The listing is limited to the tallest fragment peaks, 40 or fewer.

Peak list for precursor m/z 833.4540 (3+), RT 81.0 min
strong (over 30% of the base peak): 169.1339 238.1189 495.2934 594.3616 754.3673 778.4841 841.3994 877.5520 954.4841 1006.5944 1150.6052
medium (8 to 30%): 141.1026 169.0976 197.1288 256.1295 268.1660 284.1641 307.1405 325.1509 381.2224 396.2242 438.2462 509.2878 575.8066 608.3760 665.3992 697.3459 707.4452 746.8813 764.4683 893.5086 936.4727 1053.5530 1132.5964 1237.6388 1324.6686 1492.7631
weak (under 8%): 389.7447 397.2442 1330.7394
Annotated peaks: 141.1026 (int PA-CO), 169.0976 (int PA), 169.1339 (int PV-CO), 197.1288 (int PV), 238.1189 (int PAS-H2O), 256.1295 (int PAS), 268.1660 (b3), 381.2224 (y3), 396.2242 (int PGLQ), 397.2442 (int SPVL), 438.2462 (y4), 495.2934 (int PGLQV), 509.2878 (y5), 575.8066 (y12++), 594.3616 (int PGLQVV), 608.3760 (b6), 697.3459 (y7), 707.4452 (b7), 746.8813 (y16++), 754.3673 (y8), 778.4841 (b8), 841.3994 (y9), 877.5520 (b9), 936.4727 (y10-H2O), 954.4841 (y10), 1006.5944 (b10), 1053.5530 (y11), 1132.5964 (y12-H2O), 1150.6052 (y12), 1237.6388 (y13), 1324.6686 (y14), 1330.7394 (b14-H2O), 1492.7631 (y16)
Call: IPGLQVVAVEPASSPVLSGGMAGPHK
Certainty: high, 98%
Mods: none
Error: +1.6 ppm
Matched intensity: 89%
Bonds covered: 17 of 25
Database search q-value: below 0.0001
Residues whose order the peaks leave open: I1-G3, L4-V6, P11-A12, G20-M21, P24-K26

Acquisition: The specimen is from Moorella thermoacetica ATCC 39073. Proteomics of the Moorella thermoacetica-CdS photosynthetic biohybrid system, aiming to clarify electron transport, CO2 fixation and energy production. Conditions of this sample: strain: ATCC 39073. The proteins underwent trypsin digestion. Instrument: Orbitrap Fusion Lumos (fragmentation by HCD).